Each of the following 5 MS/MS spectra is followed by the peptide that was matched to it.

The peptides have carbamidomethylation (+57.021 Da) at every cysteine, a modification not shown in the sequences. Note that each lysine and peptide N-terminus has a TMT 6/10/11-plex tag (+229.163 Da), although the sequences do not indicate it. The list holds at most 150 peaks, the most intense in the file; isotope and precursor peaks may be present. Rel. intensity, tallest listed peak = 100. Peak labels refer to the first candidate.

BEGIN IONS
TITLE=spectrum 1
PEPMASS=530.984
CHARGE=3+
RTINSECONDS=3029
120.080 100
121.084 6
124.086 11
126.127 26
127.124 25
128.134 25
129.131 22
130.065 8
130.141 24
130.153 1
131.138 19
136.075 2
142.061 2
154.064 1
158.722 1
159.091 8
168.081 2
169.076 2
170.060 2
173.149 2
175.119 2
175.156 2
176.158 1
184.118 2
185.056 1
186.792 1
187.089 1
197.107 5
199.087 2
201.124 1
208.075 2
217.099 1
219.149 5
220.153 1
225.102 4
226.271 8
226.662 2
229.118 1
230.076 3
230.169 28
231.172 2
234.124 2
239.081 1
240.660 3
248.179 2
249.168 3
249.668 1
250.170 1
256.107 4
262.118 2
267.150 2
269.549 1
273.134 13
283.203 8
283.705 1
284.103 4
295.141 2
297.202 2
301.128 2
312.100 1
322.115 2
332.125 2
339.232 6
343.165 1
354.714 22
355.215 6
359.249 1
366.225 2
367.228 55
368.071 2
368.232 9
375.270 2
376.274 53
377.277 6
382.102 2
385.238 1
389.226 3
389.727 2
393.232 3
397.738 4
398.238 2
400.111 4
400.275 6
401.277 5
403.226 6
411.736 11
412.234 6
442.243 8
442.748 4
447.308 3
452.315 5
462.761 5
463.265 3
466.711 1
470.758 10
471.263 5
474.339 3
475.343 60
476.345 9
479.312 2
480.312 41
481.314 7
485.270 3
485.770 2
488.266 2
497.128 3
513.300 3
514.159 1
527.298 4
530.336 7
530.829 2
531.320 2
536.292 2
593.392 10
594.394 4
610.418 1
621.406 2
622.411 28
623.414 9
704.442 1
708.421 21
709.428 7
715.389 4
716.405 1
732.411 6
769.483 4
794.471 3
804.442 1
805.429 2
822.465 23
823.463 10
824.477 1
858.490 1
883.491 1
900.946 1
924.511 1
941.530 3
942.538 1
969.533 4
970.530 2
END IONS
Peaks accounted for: 120.080 is Imm-F; 121.084 is Imm-F M+1; 126.127 is reporter ion; 127.124 is reporter ion; 128.134 is reporter ion; 129.131 is reporter ion; 130.141 is reporter ion; 131.138 is reporter ion; 184.118 is b_1 2+; 201.124 is internal ID-CO; 229.118 is internal ID; 230.076 is internal DN; 230.169 is cleaved tag; 231.172 is cleaved tag M+1; 234.124 is internal NF-CO; 240.660 is b_2 2+; 262.118 is internal NF; 267.150 is internal FF-CO; 295.141 is internal FF; 297.202 is b_3 2+; 339.232 is a_1; 354.714 is b_4 2+; 355.215 is b_4 2+ M+1; 359.249 is y_1-NH3; 367.228 is b_1; 368.232 is b_1 M+1; 376.274 is y_1; 377.277 is y_1 M+1; 403.226 is b_5-NH3 2+; 411.736 is b_5 2+; 412.234 is b_5 2+ M+1; 452.315 is a_2; 475.343 is y_2; 476.345 is y_2 M+1; 480.312 is b_2; 481.314 is b_2 M+1; 485.270 is b_6 2+; 485.770 is b_6 2+ M+1; 593.392 is b_3; 594.394 is b_3 M+1; 622.411 is y_3; 623.414 is y_3 M+1; 708.421 is b_4; 709.428 is b_4 M+1; 769.483 is y_4; 794.471 is a_5; 822.465 is b_5; 823.463 is b_5 M+1; 969.533 is b_6; 970.530 is b_6 M+1
Sequence: HIIDNFFVK
Confidence: very strong
Could also be: n/a

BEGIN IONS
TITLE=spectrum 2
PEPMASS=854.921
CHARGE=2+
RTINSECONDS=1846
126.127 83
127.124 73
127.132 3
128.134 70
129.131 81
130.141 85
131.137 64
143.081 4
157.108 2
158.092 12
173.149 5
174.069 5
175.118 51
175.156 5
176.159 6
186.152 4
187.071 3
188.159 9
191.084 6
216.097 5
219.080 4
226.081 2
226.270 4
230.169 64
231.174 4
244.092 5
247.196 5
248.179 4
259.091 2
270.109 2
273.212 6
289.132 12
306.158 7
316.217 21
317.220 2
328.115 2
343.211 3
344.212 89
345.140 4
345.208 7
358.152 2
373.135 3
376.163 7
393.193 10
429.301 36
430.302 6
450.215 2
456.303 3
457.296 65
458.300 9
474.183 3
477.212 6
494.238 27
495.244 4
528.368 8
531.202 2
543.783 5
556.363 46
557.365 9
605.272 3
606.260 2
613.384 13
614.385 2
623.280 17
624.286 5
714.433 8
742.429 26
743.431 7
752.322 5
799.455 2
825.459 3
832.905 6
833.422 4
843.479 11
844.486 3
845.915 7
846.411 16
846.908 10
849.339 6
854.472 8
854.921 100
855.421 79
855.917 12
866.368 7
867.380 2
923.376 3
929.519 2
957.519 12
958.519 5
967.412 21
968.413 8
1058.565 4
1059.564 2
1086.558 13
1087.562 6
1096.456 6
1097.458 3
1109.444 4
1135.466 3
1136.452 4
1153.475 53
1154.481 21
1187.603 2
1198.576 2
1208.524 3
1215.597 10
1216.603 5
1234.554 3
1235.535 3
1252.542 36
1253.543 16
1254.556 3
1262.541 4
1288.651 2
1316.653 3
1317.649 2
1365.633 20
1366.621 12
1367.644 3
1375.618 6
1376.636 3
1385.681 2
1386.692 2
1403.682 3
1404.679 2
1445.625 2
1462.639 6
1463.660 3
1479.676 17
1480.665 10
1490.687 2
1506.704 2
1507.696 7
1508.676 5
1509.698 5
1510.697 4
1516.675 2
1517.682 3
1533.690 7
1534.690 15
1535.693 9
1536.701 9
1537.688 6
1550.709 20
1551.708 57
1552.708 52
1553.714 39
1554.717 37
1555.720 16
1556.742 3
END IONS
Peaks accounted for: 126.127 is reporter ion; 127.124 is reporter ion; 127.132 is reporter ion; 128.134 is reporter ion; 129.131 is reporter ion; 130.141 is reporter ion; 131.137 is reporter ion; 157.108 is y_1-H2O; 158.092 is y_1-NH3; 175.118 is y_1; 187.071 is internal GE; 191.084 is internal SM-CO; 216.097 is internal TN; 219.080 is internal SM; 226.081 is internal NE-H2O; 230.169 is cleaved tag; 231.174 is cleaved tag M+1; 244.092 is internal NE; 259.091 is internal EE; 289.132 is y_2-NH3; 306.158 is y_2; 316.217 is a_1; 317.220 is a_1 M+1; 344.212 is b_1; 345.140 is internal ETN; 373.135 is internal NEE; 376.163 is y_3-NH3; 393.193 is y_3; 429.301 is a_2; 430.302 is a_2 M+1; 457.296 is b_2; 458.300 is b_2 M+1; 474.183 is internal ETNE; 477.212 is y_4-NH3; 494.238 is y_4; 495.244 is y_4 M+1; 528.368 is a_3; 556.363 is b_3; 557.365 is b_3 M+1; 605.272 is y_5-H2O; 613.384 is b_4; 614.385 is b_4 M+1; 623.280 is y_5; 624.286 is y_5 M+1; 714.433 is a_5; 742.429 is b_5; 743.431 is b_5 M+1; 752.322 is y_6; 825.459 is b_6-H2O; 843.479 is b_6; 844.486 is b_6 M+1; 845.915 is p-H2O 2+; 846.411 is p-NH3 2+; 846.908 is p-NH3 2+ M+1; 849.339 is y_7-NH3; 854.921 is p 2+; 855.421 is p 2+ M+1; 855.917 is p 2+ M+2; 866.368 is y_7; 929.519 is a_7; 957.519 is b_7; 958.519 is b_7 M+1; 967.412 is y_8; 968.413 is y_8 M+1; 1058.565 is a_8; 1059.564 is a_8 M+1; 1086.558 is b_8; 1087.562 is b_8 M+1; 1096.456 is y_9; 1097.458 is y_9 M+1; 1135.466 is y_10-H2O; 1136.452 is y_10-NH3; 1153.475 is y_10; 1154.481 is y_10 M+1; 1187.603 is a_9; 1198.576 is b_9-NH3; 1215.597 is b_9; 1216.603 is b_9 M+1; 1252.542 is y_11; 1253.543 is y_11 M+1; 1254.556 is y_11 M+2; 1288.651 is a_10; 1316.653 is b_10; 1317.649 is b_10 M+1; 1365.633 is y_12; 1385.681 is b_11-H2O; 1386.692 is b_11-H2O M+1; 1403.682 is b_11; 1404.679 is b_11 M+1; 1517.682 is b_12-NH3
Sequence: NLVGETNEETSMR
Confidence: very strong
Could also be: n/a

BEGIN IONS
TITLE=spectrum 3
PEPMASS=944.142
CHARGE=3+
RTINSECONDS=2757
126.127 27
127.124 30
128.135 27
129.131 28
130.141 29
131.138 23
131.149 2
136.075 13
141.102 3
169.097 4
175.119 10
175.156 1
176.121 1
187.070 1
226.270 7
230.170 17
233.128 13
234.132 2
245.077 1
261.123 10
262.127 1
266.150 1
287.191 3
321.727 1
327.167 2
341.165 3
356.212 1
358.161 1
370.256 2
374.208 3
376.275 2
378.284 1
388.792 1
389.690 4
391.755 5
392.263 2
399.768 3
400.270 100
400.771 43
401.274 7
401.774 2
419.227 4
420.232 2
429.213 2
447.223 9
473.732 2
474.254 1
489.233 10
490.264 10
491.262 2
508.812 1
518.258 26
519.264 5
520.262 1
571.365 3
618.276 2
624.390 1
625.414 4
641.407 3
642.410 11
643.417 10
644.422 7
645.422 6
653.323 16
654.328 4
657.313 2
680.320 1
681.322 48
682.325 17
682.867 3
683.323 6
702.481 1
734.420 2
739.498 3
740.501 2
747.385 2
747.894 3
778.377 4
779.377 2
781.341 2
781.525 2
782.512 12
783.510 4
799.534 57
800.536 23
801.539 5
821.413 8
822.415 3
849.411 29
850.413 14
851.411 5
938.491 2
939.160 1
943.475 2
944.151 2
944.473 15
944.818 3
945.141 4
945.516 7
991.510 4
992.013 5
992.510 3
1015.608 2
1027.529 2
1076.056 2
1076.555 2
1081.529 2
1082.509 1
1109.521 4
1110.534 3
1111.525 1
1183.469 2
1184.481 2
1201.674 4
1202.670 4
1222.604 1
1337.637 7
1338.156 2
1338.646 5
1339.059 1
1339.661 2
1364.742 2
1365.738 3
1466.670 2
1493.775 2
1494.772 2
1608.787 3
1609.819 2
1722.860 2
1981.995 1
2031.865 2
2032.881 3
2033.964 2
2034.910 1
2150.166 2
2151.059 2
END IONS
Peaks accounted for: 126.127 is reporter ion; 127.124 is reporter ion; 128.135 is reporter ion; 129.131 is reporter ion; 130.141 is reporter ion; 131.138 is reporter ion; 131.149 is reporter ion; 136.075 is Imm-Y; 141.102 is internal PA-CO; 169.097 is internal PA; 175.119 is y_1; 176.121 is y_1 M+1; 187.070 is internal GE; 230.170 is cleaved tag; 233.128 is internal YP-CO; 234.132 is internal YP-CO M+1; 245.077 is internal DE; 261.123 is internal YP; 262.127 is internal YP M+1; 266.150 is internal PAP; 287.191 is b_1; 358.161 is internal LDE; 374.208 is internal PYL; 391.755 is y_5-NH3 2+; 400.270 is y_5 2+; 400.771 is y_5 2+ M+1; 401.274 is y_5 2+ M+2; 401.774 is y_5 2+ M+3; 419.227 is a_2; 420.232 is a_2 M+1; 429.213 is b_2-H2O; 447.223 is b_2; 489.233 is internal PYLD; 490.264 is a_3; 491.262 is a_3 M+1; 518.258 is b_3; 519.264 is b_3 M+1; 520.262 is b_3 M+2; 618.276 is internal PYLDE; 653.323 is a_4; 654.328 is a_4 M+1; 681.322 is b_4; 682.325 is b_4 M+1; 682.867 is y_10 2+; 683.323 is b_4 M+2; 702.481 is y_4; 747.385 is y_11 2+; 778.377 is b_5; 779.377 is b_5 M+1; 781.341 is internal PYLDEY; 782.512 is y_5-NH3; 783.510 is y_5-NH3 M+1; 799.534 is y_5; 800.536 is y_5 M+1; 801.539 is y_5 M+2; 821.413 is a_6; 822.415 is a_6 M+1; 849.411 is b_6; 850.413 is b_6 M+1; 851.411 is b_6 M+2; 991.510 is y_15 2+; 992.013 is y_15 2+ M+1; 992.510 is y_15 2+ M+2; 1015.608 is y_7; 1081.529 is a_8; 1109.521 is b_8; 1110.534 is b_8 M+1; 1201.674 is y_9; 1202.670 is y_9 M+1; 1222.604 is b_9; 1337.637 is b_10; 1338.646 is b_10 M+1; 1339.661 is b_10 M+2; 1364.742 is y_10; 1365.738 is y_10 M+1; 1466.670 is b_11; 1493.775 is y_11; 1494.772 is y_11 M+1; 1608.787 is y_12; 1981.995 is y_15; 2031.865 is b_16; 2032.881 is b_16 M+1
Sequence: GCAYPAPYLDEYGETDPGLKR
Confidence: very strong
Could also be: n/a

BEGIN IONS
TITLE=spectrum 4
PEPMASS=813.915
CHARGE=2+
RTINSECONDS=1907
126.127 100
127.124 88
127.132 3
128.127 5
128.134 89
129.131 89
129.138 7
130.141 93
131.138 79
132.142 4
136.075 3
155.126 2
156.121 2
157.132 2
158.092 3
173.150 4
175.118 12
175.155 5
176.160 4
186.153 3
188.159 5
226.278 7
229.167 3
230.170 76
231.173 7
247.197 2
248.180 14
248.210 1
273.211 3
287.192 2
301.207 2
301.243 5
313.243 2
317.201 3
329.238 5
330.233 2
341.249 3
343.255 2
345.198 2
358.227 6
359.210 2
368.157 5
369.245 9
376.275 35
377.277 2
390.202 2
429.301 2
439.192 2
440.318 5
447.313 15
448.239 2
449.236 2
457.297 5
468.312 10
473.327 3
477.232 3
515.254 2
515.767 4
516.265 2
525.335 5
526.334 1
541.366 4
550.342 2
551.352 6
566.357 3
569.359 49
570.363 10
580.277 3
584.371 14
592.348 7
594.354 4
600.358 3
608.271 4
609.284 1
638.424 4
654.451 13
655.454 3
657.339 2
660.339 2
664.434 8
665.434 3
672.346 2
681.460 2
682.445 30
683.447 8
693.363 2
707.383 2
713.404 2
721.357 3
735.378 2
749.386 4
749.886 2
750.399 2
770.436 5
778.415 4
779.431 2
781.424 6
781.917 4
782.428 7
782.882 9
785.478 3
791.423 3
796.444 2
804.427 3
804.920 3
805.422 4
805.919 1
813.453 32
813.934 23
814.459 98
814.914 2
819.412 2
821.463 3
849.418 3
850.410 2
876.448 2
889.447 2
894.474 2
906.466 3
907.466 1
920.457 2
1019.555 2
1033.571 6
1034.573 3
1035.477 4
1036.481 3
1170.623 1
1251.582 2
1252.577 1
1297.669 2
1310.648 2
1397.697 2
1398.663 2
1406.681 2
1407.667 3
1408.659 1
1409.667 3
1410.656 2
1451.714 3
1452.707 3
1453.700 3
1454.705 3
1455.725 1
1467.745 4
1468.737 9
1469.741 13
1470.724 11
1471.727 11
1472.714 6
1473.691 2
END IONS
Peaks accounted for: 126.127 is reporter ion; 127.124 is reporter ion; 127.132 is reporter ion; 128.127 is reporter ion; 128.134 is reporter ion; 129.131 is reporter ion; 129.138 is reporter ion; 130.141 is reporter ion; 131.138 is reporter ion; 132.142 is reporter ion M+1; 230.170 is cleaved tag; 231.173 is cleaved tag M+1; 317.201 is b_1; 376.275 is y_1; 377.277 is y_1 M+1; 449.236 is a_2; 477.232 is b_2; 580.277 is a_3; 592.348 is y_3; 608.271 is b_3; 693.363 is a_4; 707.383 is y_4; 721.357 is b_4; 778.415 is y_5; 849.418 is b_5; 889.447 is y_6-NH3; 906.466 is y_6; 907.466 is y_6 M+1; 920.457 is b_6; 1019.555 is y_7; 1035.477 is b_7; 1036.481 is b_7 M+1; 1310.648 is y_9
Sequence: SCMLQADSEK
Confidence: strong
Could also be: n/a

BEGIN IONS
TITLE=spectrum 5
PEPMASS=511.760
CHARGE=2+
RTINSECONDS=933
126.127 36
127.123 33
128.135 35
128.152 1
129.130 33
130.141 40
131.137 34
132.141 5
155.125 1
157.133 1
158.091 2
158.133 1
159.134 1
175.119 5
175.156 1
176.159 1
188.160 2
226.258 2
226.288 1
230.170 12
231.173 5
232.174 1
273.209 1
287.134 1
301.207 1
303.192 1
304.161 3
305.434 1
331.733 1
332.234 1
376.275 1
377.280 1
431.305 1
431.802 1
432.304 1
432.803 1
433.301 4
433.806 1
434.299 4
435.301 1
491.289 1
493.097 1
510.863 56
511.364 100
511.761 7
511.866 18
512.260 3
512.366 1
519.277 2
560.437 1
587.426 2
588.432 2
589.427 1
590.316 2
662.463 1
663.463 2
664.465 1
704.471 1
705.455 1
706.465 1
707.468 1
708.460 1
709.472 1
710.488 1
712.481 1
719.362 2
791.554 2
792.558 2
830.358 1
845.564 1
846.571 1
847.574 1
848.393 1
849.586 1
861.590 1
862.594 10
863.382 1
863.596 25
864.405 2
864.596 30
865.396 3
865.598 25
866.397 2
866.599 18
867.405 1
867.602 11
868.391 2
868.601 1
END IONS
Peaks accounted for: 126.127 is reporter ion; 127.123 is reporter ion; 128.135 is reporter ion; 129.130 is reporter ion; 130.141 is reporter ion; 131.137 is reporter ion; 132.141 is reporter ion M+1; 158.091 is y_1-NH3; 175.119 is y_1; 230.170 is cleaved tag; 231.173 is cleaved tag M+1; 232.174 is cleaved tag M+2; 273.209 is a_1; 287.134 is y_2-NH3; 301.207 is b_1; 304.161 is y_2; 491.289 is a_3; 511.761 is p 2+; 512.260 is p 2+ M+1; 519.277 is b_3; 590.316 is b_4; 719.362 is b_5; 848.393 is b_6
Sequence: AMSAEER
Confidence: strong
Could also be: n/a

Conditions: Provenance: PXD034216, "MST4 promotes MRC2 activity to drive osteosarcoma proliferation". The sample derives from Homo sapiens. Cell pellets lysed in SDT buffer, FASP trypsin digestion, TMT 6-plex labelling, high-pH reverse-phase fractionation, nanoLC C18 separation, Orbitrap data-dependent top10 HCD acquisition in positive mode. Peptides were generated by digestion with trypsin. Data were collected with HCD fragmentation on Orbitrap Fusion.